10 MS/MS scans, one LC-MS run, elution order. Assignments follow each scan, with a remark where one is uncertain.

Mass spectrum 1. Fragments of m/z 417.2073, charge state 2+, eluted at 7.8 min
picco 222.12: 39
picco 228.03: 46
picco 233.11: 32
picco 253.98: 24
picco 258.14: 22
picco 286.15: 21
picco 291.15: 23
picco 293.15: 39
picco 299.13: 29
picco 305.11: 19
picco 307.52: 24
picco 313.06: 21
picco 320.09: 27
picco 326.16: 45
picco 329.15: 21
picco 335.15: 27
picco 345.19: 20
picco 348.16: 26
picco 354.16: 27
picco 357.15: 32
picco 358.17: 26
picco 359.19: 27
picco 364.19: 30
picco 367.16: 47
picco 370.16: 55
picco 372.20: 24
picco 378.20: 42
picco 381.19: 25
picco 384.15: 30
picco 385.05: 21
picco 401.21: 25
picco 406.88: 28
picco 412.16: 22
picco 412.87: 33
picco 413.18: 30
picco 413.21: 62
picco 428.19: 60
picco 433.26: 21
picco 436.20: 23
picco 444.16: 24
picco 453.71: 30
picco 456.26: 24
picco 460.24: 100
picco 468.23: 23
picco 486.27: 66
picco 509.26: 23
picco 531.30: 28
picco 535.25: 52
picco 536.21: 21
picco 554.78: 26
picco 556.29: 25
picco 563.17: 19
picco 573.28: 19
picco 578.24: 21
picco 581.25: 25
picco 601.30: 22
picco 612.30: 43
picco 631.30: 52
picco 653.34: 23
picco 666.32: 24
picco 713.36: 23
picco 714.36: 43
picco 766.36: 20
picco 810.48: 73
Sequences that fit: unassigned

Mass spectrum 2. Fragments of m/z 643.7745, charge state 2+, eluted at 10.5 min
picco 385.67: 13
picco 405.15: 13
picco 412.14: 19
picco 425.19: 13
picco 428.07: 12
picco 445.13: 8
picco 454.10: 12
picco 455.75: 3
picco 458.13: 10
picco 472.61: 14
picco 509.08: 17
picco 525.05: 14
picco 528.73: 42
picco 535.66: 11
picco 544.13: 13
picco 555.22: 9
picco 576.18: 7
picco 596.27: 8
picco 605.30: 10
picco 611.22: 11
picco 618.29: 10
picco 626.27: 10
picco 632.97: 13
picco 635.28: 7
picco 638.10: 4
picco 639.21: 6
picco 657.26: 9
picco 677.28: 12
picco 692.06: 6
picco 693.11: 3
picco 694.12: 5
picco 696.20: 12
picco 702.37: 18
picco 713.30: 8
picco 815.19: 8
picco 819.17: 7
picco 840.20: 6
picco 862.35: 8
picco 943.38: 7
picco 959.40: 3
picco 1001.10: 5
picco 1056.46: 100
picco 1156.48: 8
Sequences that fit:
* ETPPDEDEQAR: favoured, 70%
* something else: outside chance, 30%
Fragment ions:
862.35 y7
959.40 y8
1056.46 y9
528.73 y9²⁺

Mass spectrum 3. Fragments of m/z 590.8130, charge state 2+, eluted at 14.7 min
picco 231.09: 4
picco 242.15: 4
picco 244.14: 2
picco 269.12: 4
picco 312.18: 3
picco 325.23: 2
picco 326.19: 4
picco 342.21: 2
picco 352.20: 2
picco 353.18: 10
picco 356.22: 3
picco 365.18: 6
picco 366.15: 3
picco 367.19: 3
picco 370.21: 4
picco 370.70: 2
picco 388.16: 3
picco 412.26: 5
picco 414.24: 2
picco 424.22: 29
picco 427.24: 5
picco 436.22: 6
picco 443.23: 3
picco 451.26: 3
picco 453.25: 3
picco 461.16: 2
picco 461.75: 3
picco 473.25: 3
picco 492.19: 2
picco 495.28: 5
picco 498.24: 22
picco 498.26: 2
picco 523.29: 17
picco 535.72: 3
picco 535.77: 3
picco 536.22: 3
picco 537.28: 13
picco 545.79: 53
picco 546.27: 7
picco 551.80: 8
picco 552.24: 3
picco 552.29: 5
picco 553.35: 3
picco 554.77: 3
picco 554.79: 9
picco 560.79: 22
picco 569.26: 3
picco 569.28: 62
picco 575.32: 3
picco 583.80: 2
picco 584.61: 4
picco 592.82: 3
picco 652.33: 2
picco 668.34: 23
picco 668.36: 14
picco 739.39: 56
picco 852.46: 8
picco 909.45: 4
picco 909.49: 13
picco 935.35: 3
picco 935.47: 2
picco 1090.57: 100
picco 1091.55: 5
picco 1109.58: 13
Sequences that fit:
* EQALAVDAHAR: outside chance, 25%
* something else: favoured, 75%
Fragment ions:
569.28 y5
668.34 y6
739.39 y7
852.46 y8
935.47 b9
552.24 y5-NH3
453.25 y9-H2O²⁺
424.22 b4-H2O

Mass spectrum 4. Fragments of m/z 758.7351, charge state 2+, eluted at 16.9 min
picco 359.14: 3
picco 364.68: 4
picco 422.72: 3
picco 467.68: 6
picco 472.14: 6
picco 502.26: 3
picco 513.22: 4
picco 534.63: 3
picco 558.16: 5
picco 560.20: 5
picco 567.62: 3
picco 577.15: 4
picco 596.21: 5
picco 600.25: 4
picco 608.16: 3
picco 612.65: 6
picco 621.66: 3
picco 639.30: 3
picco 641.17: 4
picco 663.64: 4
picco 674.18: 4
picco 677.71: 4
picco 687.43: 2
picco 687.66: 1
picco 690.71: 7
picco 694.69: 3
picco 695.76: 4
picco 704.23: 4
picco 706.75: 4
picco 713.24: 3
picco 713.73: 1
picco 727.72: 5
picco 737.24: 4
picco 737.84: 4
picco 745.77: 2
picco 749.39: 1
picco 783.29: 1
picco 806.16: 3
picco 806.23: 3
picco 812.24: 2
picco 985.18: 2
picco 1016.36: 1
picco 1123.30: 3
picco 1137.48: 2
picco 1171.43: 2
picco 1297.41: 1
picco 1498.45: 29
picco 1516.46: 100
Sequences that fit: none found

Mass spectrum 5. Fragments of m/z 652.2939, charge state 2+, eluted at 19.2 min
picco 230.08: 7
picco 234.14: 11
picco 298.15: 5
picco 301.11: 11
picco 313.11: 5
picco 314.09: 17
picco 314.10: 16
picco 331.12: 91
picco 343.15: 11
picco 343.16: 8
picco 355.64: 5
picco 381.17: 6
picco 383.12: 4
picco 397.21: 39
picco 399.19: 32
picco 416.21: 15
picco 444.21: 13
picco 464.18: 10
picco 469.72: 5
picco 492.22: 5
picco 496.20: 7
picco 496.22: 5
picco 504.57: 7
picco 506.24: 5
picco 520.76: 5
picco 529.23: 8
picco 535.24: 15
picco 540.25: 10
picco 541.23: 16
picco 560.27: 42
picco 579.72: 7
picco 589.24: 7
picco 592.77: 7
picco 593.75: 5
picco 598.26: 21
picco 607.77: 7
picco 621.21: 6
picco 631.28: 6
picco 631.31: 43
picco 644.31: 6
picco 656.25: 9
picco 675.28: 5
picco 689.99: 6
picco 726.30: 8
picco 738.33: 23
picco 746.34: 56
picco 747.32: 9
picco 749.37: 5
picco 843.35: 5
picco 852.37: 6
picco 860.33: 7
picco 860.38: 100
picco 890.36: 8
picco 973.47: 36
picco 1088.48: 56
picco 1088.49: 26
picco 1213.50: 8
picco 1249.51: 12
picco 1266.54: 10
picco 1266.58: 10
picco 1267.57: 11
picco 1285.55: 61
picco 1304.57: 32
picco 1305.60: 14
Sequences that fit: none found

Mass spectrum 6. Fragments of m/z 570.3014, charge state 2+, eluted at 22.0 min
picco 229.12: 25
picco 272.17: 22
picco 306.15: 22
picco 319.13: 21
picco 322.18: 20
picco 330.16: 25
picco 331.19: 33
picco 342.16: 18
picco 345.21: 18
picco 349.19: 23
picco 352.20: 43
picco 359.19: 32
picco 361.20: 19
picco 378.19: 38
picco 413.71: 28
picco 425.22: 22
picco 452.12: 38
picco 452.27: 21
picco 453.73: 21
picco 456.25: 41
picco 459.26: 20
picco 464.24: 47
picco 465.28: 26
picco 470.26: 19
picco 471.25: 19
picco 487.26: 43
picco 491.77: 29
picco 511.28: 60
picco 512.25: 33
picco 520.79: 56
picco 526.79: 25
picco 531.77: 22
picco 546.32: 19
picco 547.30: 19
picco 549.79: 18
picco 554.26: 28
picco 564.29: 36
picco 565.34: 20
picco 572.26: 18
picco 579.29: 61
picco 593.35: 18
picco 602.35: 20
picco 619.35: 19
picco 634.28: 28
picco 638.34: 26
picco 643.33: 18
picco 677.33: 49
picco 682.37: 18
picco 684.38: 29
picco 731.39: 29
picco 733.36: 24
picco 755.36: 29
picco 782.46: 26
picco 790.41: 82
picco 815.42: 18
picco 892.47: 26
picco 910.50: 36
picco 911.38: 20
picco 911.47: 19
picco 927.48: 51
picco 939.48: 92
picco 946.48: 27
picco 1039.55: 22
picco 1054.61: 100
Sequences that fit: none found

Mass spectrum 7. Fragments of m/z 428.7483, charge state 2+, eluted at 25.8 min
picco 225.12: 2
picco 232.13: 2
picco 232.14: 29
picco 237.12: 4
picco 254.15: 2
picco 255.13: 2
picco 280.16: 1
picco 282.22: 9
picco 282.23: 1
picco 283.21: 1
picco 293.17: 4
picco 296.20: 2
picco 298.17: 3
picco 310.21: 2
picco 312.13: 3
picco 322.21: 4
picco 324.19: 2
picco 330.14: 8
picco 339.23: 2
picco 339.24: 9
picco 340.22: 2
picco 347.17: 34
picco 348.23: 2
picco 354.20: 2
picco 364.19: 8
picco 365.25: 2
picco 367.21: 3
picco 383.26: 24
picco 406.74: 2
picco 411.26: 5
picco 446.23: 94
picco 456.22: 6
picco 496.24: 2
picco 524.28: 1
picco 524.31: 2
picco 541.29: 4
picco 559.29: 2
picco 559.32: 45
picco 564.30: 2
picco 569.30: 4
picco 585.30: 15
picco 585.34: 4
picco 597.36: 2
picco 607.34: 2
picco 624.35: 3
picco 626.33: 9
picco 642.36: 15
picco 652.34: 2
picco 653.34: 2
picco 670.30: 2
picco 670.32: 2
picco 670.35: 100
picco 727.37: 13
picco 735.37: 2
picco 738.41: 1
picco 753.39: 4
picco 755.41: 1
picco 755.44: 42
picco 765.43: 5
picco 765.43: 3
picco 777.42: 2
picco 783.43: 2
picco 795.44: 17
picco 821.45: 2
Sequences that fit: none found

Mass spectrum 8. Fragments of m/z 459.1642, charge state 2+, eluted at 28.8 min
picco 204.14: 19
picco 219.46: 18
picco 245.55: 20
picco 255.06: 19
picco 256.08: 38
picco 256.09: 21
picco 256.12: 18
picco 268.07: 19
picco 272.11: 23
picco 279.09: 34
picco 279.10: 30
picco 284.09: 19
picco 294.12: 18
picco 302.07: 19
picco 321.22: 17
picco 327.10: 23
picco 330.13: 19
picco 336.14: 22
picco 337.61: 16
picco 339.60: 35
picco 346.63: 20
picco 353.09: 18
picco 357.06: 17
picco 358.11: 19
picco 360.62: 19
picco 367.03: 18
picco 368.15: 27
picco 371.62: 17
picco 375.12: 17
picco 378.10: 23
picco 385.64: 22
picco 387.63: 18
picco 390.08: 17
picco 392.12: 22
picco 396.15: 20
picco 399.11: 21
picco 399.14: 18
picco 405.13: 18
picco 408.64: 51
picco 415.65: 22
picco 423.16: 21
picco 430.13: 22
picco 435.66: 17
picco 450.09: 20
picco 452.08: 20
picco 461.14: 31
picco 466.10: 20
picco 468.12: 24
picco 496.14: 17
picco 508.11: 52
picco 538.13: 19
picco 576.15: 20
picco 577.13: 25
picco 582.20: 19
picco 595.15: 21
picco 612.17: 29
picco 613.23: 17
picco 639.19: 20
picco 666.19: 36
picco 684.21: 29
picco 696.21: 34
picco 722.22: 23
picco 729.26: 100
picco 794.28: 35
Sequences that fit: no confident match

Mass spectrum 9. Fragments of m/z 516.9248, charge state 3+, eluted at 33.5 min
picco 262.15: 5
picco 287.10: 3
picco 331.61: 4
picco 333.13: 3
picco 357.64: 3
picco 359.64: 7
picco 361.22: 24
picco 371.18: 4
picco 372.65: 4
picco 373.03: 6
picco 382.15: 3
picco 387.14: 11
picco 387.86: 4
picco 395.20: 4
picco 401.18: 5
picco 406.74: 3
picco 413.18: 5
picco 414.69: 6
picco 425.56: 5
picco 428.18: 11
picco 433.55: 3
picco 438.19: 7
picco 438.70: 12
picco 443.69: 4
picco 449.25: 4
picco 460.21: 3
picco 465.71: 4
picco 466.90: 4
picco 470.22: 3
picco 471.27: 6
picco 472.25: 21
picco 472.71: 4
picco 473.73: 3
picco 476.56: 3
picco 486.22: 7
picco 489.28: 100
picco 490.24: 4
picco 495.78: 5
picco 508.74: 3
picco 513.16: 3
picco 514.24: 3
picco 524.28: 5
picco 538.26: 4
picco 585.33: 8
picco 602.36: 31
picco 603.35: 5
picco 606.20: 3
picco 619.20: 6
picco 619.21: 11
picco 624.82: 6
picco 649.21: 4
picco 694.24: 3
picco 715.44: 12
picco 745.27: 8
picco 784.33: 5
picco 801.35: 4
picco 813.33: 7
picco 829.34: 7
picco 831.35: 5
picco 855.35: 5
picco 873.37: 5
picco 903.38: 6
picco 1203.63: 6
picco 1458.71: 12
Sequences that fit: not identified

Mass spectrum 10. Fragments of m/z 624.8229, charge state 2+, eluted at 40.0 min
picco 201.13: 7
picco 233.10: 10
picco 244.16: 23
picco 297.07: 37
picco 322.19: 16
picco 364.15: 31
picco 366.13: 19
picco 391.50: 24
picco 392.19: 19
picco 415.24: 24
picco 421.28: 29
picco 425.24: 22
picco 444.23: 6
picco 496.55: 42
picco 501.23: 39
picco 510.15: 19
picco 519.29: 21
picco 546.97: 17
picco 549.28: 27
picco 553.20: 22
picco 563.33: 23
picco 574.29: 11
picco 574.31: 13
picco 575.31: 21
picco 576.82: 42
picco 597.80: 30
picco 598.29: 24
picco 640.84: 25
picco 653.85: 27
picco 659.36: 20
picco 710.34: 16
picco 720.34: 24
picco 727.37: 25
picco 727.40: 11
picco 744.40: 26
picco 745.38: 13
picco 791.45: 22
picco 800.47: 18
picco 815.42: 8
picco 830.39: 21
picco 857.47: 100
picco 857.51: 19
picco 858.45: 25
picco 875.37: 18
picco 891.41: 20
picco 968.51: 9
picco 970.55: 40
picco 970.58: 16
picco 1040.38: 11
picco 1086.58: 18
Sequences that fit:
* YDILSNALDPK: uncertain, 60%
* something else: uncertain, 40%
Fragment ions:
244.16 y2
744.40 y7
857.47 y8
970.55 y9
392.19 b3
727.37 y7-NH3
574.29 b5-H2O

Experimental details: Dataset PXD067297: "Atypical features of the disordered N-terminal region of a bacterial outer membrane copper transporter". This one is from Caulobacter vibrioides NA1000. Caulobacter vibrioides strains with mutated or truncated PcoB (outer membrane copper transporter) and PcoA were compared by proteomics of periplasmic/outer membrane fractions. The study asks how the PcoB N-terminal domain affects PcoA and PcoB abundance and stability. The sample: strain: NA1000; medium: PYE. The enzyme used for digestion was trypsin. Spectra from timsTOF Pro.